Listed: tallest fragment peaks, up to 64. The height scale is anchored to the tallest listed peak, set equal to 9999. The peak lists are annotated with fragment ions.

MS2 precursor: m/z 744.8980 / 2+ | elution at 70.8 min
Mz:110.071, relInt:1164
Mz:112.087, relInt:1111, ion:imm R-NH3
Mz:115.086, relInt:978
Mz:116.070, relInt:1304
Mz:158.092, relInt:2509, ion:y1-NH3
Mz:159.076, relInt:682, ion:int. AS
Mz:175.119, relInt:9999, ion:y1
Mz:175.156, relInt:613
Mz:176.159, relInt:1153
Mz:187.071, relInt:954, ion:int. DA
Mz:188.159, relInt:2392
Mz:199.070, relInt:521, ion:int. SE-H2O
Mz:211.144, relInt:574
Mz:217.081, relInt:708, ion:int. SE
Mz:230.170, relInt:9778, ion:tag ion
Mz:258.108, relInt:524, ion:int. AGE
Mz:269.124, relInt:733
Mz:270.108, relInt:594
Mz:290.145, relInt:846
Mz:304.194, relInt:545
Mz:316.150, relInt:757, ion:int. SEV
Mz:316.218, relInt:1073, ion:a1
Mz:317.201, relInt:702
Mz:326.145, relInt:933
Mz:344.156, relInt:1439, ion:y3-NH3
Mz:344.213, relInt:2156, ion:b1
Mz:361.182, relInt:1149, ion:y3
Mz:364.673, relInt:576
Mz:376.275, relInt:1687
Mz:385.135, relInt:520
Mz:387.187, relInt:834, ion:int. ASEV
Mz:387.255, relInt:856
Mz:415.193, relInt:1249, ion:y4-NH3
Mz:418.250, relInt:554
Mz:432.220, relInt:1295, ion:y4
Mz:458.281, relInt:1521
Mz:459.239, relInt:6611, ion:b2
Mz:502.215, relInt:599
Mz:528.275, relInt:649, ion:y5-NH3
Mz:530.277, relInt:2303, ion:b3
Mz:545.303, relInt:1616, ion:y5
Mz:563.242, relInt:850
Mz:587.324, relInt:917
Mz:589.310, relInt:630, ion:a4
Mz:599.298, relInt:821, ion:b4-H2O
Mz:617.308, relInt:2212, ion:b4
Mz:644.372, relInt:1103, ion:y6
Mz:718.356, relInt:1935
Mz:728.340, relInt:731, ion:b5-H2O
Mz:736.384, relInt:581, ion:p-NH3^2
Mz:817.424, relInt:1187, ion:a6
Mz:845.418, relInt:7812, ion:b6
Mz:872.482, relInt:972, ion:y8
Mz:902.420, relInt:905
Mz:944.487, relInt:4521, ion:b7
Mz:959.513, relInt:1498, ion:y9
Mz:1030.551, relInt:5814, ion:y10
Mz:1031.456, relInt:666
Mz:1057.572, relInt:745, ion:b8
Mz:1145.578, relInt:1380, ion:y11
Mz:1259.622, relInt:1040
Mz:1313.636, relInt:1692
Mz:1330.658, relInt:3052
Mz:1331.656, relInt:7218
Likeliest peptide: (+229.16)-NDASEVVLAGER (0.99)
Chemical formula: C59[13C]4H106N17[15N]O23 | Calculated monoisotopic mass: 1487.7783 Da | Explained intensity: 68% | Bonds covered: 9 of 11 | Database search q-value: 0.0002 | From protein: E3 ubiquitin-protein ligase UHRF1 (UHRF1, Q96T88) | Species: Homo sapiens | Stretches of unproven order: E5-V6, G10-E11
Probable second peptide in the scan: (+229.16)-IDEPLEGSEDR/2 at m/z 744.87, with 290.145 y2, 458.281 b2, 563.242 y5, 587.324 b3, 902.420 y8, 1031.456 y9

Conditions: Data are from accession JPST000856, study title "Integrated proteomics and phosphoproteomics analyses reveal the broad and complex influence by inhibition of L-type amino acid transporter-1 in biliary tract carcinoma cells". Source organism: Homo sapiens. Sample details: strain: KKU-100; material: biliary tract cancer cells; extract: whole proteome. Protease: trypsin. Mass spectrometer used: Q Exactive.